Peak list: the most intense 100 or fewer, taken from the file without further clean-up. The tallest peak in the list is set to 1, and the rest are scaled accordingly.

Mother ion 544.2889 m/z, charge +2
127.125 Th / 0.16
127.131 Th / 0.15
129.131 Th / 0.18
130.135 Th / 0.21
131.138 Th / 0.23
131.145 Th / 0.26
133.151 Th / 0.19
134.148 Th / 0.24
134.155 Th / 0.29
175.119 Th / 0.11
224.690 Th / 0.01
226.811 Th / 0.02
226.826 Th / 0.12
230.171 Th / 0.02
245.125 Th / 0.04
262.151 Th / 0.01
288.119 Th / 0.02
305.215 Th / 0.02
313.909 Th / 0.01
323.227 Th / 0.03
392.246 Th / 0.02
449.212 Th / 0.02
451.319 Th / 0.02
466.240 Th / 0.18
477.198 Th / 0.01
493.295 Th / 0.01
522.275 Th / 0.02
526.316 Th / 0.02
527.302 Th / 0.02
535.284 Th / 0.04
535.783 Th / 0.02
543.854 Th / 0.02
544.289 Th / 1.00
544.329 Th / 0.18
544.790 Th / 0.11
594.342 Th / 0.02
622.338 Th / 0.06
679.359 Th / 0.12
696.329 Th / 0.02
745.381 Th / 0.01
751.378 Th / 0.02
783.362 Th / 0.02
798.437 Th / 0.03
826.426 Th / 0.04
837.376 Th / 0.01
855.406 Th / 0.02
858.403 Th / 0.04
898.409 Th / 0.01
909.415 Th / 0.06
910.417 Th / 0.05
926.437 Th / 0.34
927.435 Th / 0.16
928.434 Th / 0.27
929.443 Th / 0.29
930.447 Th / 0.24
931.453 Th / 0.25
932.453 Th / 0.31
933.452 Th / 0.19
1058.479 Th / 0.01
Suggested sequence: (+304.21)-STEGFSR
ID confidence: near certain, 99%
PTMs: a TMTpro tag on the N-terminus | Mass error: +0.2 ppm | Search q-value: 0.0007 | Protein's organism: Bdellovibrio bacteriovorus | Stretches of unproven order: none
Fragment matches: y(1) = 175.119; y(2) = 262.151; y(4) = 466.240; y(6) = 696.329; b(1) = 392.246; b(2) = 493.295; b(3) = 622.338; b(4) = 679.359; b(5) = 826.426; y(2)-NH3 = 245.125; y(4)-NH3 = 449.212; a(3) = 594.342; a(5) = 798.437; p-H2O++ = 535.284; p++ = 544.289; internal TEG = 288.119; intact tag = 305.215; reporter = 127.125; reporter = 127.131; reporter = 129.131; reporter = 130.135; reporter = 131.138; reporter = 131.145; reporter = 133.151; reporter = 134.148; reporter = 134.155; p-H2O++ iso1 = 535.783; p++ iso1 = 544.790

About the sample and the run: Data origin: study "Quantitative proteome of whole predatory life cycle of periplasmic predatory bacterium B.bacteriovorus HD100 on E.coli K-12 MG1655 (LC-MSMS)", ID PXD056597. The biological source of the sample is Bdellovibrio bacteriovorus HD100. Sample conditions: strain: HD100 and K-12 MG1655; material: cell pellet; genotype: wild type; medium: Ca/HEPES buffer. Digestion of the proteins employed trypsin. Instrument of acquisition: Orbitrap Fusion Lumos.